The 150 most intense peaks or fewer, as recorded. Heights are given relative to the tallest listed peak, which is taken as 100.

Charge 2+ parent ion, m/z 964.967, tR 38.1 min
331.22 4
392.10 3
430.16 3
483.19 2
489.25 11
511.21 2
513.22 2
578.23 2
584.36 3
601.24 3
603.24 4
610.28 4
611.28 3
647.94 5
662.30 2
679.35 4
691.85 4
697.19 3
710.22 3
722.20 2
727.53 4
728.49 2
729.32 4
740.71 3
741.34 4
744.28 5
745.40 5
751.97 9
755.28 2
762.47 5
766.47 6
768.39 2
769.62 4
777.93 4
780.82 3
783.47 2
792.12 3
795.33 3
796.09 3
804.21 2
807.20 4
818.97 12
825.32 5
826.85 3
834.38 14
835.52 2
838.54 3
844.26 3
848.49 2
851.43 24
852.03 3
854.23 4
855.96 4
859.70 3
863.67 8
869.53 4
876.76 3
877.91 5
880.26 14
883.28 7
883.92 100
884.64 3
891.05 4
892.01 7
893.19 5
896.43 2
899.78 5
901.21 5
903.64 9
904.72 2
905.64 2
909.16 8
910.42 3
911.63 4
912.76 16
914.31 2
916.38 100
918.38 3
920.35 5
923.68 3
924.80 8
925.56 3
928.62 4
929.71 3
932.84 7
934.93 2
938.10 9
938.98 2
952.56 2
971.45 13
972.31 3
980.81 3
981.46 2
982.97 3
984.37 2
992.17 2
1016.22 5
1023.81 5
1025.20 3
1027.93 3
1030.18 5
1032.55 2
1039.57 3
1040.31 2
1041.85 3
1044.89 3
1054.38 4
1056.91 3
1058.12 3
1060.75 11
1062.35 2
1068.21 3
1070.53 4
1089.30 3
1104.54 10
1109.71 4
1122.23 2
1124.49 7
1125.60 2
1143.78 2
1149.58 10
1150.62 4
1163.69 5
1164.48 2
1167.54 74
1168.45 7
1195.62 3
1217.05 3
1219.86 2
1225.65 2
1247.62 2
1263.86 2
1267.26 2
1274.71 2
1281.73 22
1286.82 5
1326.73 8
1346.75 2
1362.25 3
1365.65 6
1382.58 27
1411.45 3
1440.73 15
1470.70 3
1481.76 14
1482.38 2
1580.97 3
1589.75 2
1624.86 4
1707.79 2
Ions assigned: none made
Hits: no confident match
Measured neutral mass: 1927.919 Da

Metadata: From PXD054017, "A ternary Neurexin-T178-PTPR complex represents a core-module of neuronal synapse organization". Species in the dataset: Mus musculus and Rattus norvegicus. The sample was digested using trypsin. Fragment masses are of low resolution, good to about 0.5 m/z.